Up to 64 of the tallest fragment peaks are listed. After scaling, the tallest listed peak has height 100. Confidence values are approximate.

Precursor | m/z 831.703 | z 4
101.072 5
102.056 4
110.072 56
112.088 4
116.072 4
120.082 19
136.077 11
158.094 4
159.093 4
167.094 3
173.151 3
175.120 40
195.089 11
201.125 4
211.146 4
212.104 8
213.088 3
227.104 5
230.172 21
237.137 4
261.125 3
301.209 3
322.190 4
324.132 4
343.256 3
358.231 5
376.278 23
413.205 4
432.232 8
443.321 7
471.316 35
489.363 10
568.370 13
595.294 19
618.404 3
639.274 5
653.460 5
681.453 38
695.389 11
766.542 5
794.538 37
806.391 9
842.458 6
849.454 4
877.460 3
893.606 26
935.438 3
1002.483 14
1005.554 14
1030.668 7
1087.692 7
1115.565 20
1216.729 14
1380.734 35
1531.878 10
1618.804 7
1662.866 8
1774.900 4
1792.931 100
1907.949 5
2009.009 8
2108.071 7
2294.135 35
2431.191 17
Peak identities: 102.06 = E immonium, 110.07 = H immonium, 112.09 = R-NH3 immonium, 120.08 = F immonium, 158.09 = y1-NH3, 167.09 = internal-HG-CO, 175.12 = y1, 195.09 = internal-HG, 201.13 = internal-VT, 211.15 = internal-LP, 213.09 = internal-DP, 230.17 = whole tag, 237.14 = internal-VH, 301.21 = b1, 324.13 = internal-HGE, 358.23 = b2, 413.21 = internal-VTDP, 443.32 = a3, 471.32 = b3, 568.37 = b4, 653.46 = a5, 681.45 = b5, 766.54 = a6, 794.54 = b6, 849.45 = y7, 893.61 = b7, 1005.55 = y8, 1030.67 = b8, 1087.69 = b9, 1216.73 = b10, 1380.73 = y11, 1531.88 = b13, 1792.93 = y15, 1907.95 = y16, 2009.01 = y17, 2108.07 = y18, 2294.14 = y20, 2431.19 = y21
Proposed sequence: (+229.16)-AGLPLLVHGEVTDPSIDIFDREAVFIDR
Confidence in the match: 0.99
Other candidates: none close
Mods: a TMT 6/10/11-plex tag on the N-terminus | Molecular formula: C148[13C]4H240N37[15N]O45 | Calculated monoisotopic mass: 3322.7764 Da | Explained intensity: 75% | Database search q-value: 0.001 | From protein: Dihydroorotase (pyrC, Q0KEE2) | Protein positions: 130-157 | Organism: Cupriavidus necator | Neutral mass: 3322.783 Da | Order not fixed by the main ion series: P14-D17, I18-D20, E22-D27

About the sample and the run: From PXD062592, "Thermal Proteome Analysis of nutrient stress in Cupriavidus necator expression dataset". organism=Cupriavidus necator H16. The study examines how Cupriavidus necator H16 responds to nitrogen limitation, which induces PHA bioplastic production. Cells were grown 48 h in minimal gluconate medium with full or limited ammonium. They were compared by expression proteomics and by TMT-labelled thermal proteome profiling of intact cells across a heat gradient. The sample: strain: H16; material: cells. The protease used was trypsin. Instrument for these spectra: Q Exactive. Peaks come from MaxQuant's processed lists, in which most multiply charged fragments are given as 1+.